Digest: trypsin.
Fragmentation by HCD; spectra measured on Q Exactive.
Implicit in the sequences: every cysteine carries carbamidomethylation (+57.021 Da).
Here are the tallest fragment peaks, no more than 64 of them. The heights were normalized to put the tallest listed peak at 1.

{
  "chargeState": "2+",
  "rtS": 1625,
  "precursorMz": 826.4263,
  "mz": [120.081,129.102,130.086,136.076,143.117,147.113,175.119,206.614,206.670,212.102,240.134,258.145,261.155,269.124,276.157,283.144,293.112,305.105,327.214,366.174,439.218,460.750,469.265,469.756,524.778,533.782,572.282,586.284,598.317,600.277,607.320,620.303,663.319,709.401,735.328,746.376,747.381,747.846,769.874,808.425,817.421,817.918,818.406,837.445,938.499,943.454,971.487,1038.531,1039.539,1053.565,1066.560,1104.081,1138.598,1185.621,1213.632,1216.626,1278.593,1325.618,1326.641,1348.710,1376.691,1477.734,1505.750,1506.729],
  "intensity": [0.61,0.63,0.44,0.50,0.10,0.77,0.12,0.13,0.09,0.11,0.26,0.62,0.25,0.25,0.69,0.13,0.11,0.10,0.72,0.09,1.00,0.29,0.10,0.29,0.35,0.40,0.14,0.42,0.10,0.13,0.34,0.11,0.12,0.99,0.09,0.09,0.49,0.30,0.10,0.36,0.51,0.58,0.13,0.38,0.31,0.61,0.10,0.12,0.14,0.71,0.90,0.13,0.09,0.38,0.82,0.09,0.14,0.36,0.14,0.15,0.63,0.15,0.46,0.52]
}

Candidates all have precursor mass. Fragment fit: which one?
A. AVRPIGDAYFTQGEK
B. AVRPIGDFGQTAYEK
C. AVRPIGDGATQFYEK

AVRPIGDGATQFYEK, candidate C.

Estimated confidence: 99%
Matched peaks: 120.081 is immonium F, 129.102 is y1-H2O+, 130.086 is y1-NH3+, 136.076 is immonium Y, 143.117 is a2+, 147.113 is y1+, 258.145 is y2-H2O+, 276.157 is y2+, 293.112 is internal YE, 327.214 is b3+, 439.218 is y3+, 460.750 is b10-H2O++, 469.756 is b10++, 524.778 is b11-H2O++, 533.782 is b11++, 586.284 is y4+, 598.317 is b12-H2O++, 607.320 is b12++, 663.319 is y12++, 709.401 is b7+, 817.421 is parent-H2O++, 817.918 is parent-NH3++, 837.445 is b9+, 938.499 is b10+, 943.454 is y8+, 1066.560 is b11+, 1213.632 is b12+, 1325.618 is y12+, 1376.691 is b13+, 1477.734 is a14+, 1505.750 is b14+